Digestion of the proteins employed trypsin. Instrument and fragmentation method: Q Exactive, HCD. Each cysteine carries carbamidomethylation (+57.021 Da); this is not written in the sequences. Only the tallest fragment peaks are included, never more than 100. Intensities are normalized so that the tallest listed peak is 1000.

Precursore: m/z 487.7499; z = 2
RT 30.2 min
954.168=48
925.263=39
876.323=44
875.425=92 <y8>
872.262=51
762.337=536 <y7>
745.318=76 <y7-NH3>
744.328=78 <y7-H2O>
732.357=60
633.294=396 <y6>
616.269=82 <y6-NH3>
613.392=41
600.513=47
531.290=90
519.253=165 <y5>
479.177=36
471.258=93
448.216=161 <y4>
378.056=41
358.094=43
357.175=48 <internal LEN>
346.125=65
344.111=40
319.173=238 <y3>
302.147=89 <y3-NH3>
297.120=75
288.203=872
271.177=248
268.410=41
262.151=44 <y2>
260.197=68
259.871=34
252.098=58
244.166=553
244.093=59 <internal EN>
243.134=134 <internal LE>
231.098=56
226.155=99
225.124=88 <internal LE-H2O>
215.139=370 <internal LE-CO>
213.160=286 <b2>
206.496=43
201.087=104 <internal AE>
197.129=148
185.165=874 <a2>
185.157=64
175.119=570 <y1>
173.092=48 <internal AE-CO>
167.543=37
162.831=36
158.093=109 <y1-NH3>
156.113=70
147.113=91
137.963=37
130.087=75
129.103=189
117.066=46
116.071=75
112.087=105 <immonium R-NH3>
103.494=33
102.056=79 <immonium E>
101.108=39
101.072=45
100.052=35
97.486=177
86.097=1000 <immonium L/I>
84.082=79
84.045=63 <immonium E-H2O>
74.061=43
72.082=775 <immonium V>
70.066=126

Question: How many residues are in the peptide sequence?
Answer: Its length is 9 residues.

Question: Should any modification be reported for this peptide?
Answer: Negative.

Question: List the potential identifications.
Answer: VLENAEGSR (0.99)